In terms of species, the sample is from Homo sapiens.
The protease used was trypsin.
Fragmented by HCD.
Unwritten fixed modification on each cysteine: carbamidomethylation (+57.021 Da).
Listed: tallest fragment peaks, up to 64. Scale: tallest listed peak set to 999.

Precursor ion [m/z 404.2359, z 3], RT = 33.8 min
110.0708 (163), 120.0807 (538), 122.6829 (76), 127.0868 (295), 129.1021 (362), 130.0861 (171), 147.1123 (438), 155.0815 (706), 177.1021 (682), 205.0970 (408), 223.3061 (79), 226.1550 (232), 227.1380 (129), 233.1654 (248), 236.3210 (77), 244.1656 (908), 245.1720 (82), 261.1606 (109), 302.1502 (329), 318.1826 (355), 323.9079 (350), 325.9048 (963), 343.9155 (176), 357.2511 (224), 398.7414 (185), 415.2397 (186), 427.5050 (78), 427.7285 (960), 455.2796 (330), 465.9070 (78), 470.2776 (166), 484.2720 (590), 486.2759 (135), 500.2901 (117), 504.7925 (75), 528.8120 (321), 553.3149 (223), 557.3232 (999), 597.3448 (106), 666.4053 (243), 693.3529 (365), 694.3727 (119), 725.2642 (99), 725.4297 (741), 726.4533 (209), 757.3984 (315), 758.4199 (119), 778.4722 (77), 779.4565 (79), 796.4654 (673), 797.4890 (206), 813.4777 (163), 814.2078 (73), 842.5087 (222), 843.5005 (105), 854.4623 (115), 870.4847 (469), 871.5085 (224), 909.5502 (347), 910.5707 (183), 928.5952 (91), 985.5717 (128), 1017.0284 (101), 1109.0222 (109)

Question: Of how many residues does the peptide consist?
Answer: A total of 11 residues.

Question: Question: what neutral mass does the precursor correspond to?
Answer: 1209.686 Da, where the mass equals 3 times (m/z − 1.00728).

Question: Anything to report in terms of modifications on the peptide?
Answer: None to report.

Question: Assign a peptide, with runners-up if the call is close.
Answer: PGFLAPRDLPK
How sure: 0.99

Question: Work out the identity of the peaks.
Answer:
| m/z | ion |
|---|---|
| 557.3232 | y10 2+ |
| 427.7285 | b8 2+ |
| 244.1656 | y2 |
| 725.4297 | y6 |
| 155.0815 | b2 |
| 177.1021 | internal GF-CO |
| 796.4654 | y7 |
| 484.2720 | b9 2+ |
| 120.0807 | imm(F) |
| 147.1123 | y1 |
| 205.0970 | internal GF |
| 129.1021 | y1-H2O |
| 318.1826 | internal GFL |
| 909.5502 | y8 |
| 455.2796 | y8 2+ |
| 302.1502 | b3 |
| 528.8120 | y9 2+ |
| 127.0868 | a2 |
| 233.1654 | internal FL-CO |
| 226.1550 | y2-H2O |
| 357.2511 | y3 |
| 415.2397 | b4 |
| 398.7414 | y7 2+ |
| 130.0861 | y1-NH3 |
| 486.2759 | b5 |
| 227.1380 | y2-NH3 |
| 854.4623 | b8 |
| 261.1606 | internal FL |